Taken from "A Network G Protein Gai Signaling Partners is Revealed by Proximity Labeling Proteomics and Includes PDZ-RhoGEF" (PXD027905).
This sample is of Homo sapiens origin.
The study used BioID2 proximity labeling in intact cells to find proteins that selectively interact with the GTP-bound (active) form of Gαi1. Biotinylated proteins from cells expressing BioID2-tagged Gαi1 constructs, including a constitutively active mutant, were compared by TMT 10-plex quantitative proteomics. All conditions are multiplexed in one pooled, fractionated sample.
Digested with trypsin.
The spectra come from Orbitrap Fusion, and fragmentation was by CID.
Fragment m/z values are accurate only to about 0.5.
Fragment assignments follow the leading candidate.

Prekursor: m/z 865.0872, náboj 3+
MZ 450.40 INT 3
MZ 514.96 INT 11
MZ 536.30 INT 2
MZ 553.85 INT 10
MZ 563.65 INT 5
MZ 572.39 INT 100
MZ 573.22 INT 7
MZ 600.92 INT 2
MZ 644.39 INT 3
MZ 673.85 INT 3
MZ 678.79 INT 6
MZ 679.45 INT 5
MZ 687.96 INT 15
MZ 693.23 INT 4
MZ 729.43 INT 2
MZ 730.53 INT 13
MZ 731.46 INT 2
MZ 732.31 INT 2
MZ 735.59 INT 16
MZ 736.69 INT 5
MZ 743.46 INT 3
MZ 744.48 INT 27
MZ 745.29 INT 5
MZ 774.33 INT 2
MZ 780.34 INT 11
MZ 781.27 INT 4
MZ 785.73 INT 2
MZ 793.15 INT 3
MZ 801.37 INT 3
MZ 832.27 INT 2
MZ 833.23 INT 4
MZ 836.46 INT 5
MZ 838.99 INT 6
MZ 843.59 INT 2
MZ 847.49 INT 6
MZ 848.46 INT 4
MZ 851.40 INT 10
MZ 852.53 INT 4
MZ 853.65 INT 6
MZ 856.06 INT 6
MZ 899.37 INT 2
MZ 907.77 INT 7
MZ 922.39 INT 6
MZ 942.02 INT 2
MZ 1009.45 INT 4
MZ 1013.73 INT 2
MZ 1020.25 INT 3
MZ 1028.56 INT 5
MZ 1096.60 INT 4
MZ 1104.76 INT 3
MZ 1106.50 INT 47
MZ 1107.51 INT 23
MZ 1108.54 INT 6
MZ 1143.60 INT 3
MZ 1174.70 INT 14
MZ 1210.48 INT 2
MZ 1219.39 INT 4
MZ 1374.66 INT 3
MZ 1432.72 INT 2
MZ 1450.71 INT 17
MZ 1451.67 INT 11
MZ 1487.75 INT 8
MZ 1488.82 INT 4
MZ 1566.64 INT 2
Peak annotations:
b6++ 450.40
b7++ 514.96
y11++ 553.85
b8++ 572.39
b9++ 600.92
b10++ 644.39
b11++ 687.96
y6 693.23
b12-H2O++ 735.59
b12++ 744.48
y7 780.34
y7 iso1 781.27
b13++ 793.15
b14++ 836.46
y8 851.40
y8 iso1 852.53
y9 922.39
y10 1009.45
b7 1028.56
y11 1106.50
y11 iso1 1107.51
b8 1143.60
b21++ 1174.70
b11 1374.66
y15 1450.71
y15 iso1 1451.67
b12 1487.75
b12 iso1 1488.82
Possible peptides:
  [TMT6plex]-RLNQSAEN[Deamidated]GSSLPSAASSC[Carbamidomethyl]AEAR - 0.99
Theoretical neutral mass: 2592.2401 Da
Precursor mass error: -0.1 ppm
Intensity explained: 72%
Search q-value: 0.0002
Precursor neutral mass: 2592.240 Da
Residues the ladder does not order: R1-A6, S18-E21, A22-R23